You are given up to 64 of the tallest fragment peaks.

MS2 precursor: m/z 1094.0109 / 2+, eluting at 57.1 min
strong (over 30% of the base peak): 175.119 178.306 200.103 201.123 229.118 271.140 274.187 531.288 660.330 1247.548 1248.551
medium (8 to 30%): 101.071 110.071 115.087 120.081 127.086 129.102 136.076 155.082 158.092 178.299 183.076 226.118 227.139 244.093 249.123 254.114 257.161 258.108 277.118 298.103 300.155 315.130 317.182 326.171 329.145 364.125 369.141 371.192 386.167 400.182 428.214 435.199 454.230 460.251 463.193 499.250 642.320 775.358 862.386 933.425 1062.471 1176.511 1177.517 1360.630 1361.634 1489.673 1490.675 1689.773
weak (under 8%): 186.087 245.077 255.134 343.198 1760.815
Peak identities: 101.07 [Imm-Q], 158.09 [y1-NH3], 175.12 [y1], 186.09 [AN internal], 200.10 [AQ internal], 201.12 [a2], 229.12 [b2], 244.09 [NE internal], 245.08 [DE internal], 257.16 [y2-NH3], 258.11 [QE internal], 271.14 [AQA internal], 274.19 [y2], 300.16 [b3], 315.13 [ANE internal], 329.15 [AQE internal], 371.19 [QEI internal], 386.17 [ANEA internal], 400.18 [AAQE internal], 428.21 [b4], 460.25 [y4], 499.25 [b5], 531.29 [y5], 642.32 [y6-H2O], 660.33 [y6], 775.36 [y7], 862.39 [y8], 933.43 [y9], 1062.47 [y10], 1176.51 [y11], 1177.52 [y11 M+1], 1247.55 [y12], 1248.55 [y12 M+1], 1360.63 [y13], 1361.63 [y13 M+1], 1489.67 [y14], 1490.68 [y14 M+1]
Call: DIAQAAQEIANEASDEAGEVR
Chance of being right: 99%
PTMs: none
Elemental formula: C88H143N27O38
Calculated mass: 2186.0087 Da
Mass error: -0.7 ppm
Explained intensity: 75%
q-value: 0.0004
Protein match: Laminin subunit gamma-1 (O3P69_006102, A0AAW0U5X4)
Location: 1470-1490
Species: Scylla paramamosain
Precursor neutral mass: 2186.007 Da
Order not fixed by the main ion series: D1-I2, A6-Q7, G18-E19

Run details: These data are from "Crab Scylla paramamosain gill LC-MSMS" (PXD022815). Organism(s): Scylla paramamosain. Gill proteins extracted with 8 M urea and sonication, cleaned up, separated by SDS-PAGE in five fractions, in-gel trypsin digestion, fractions pooled; C18 nanoLC with 194 min gradient on Orbitrap Fusion Lumos, DDA HCD; MaxQuant LFQ. Proteolytic enzyme: trypsin. MS/MS on Orbitrap Fusion Lumos, fragmentation by HCD.